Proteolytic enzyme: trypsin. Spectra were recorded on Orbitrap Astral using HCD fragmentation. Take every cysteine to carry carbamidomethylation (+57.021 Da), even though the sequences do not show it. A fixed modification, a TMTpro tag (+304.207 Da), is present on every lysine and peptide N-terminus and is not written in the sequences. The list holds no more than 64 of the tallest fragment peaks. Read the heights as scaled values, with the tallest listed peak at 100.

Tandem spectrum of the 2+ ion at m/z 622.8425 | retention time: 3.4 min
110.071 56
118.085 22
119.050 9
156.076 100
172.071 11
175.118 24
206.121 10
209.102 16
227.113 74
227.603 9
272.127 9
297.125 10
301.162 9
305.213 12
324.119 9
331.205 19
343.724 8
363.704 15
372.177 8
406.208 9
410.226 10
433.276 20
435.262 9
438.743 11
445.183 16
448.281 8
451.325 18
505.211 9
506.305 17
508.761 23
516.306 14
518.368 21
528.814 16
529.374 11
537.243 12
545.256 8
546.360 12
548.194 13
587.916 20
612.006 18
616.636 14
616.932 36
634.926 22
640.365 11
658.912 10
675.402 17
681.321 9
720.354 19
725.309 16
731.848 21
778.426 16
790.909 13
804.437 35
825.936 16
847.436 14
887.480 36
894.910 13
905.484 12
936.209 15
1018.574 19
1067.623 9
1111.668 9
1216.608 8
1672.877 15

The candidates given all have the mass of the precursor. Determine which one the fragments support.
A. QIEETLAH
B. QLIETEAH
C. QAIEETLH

Candidate A. b and y ion matches: 8 for A, 5 for B and 2 for C.

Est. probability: 99%
Peak assignments:
mz,ion
156.076,y1
227.113,y2
110.071,imm H
887.480,b5-H2O
804.437,b4
518.368,a2
433.276,b1
1018.574,b6
675.402,b3
209.102,y2-H2O
905.484,b5
546.360,b2
305.213,whole tag
681.321,y6-H2O
372.177,int. IEE